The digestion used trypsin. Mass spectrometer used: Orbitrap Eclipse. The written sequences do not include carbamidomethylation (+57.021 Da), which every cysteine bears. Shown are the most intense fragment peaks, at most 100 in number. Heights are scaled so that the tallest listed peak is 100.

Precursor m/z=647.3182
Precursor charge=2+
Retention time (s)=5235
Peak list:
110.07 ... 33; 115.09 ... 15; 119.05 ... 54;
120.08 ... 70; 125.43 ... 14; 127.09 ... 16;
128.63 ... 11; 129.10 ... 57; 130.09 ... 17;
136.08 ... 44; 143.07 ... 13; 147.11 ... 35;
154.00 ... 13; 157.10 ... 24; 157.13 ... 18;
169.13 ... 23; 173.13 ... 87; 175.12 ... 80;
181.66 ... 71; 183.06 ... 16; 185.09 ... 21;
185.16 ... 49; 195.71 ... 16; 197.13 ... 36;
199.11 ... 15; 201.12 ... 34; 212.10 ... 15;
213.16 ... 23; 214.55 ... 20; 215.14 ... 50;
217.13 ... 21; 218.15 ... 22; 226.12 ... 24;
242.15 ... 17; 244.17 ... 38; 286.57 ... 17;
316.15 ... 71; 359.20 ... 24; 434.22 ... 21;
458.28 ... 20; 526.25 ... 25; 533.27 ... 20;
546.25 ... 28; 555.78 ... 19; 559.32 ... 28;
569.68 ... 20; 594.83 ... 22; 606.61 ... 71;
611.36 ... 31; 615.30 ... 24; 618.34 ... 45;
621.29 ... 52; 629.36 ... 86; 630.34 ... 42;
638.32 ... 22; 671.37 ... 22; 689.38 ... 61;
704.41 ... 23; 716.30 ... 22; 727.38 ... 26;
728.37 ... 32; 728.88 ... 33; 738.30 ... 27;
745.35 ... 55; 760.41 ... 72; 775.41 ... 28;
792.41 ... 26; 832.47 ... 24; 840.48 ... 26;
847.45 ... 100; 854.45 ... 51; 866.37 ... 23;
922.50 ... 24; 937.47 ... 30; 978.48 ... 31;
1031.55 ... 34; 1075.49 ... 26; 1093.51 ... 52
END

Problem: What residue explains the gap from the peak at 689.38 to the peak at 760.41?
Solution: The gap equals 71.03 and corresponds to alanine (A), which has a residue mass of 71.04.

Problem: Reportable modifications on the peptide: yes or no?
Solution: None.

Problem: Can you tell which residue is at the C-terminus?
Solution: R, that is, arginine.

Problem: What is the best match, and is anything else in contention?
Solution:
- SLDMSAAALAGMR | very high, 99%

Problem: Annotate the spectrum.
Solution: 173.13 (a2); 175.12 (y1); 201.12 (b2); 242.15 (int(LAG)); 316.15 (b3); 434.22 (y4); 618.34 (y6); 638.32 (precursor-H2O(2+)); 689.38 (y7); 760.41 (y8); 847.45 (y9); 978.48 (y10); 1075.49 (y11-H2O); 1093.51 (y11)

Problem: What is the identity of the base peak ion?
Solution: The annotation at m/z 847.45 is y9, which stands for the last 9 residues (SAAALAGMR), charge 1+.

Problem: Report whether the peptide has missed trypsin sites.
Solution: Count: 0.

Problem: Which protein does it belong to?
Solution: Mycocerosic acid synthase-like polyketide synthase (pks5, O53901), residues 828 to 840.

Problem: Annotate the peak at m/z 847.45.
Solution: m/z 847.45 is identified as y9, representing the last 9 residues (SAAALAGMR), charge 1+.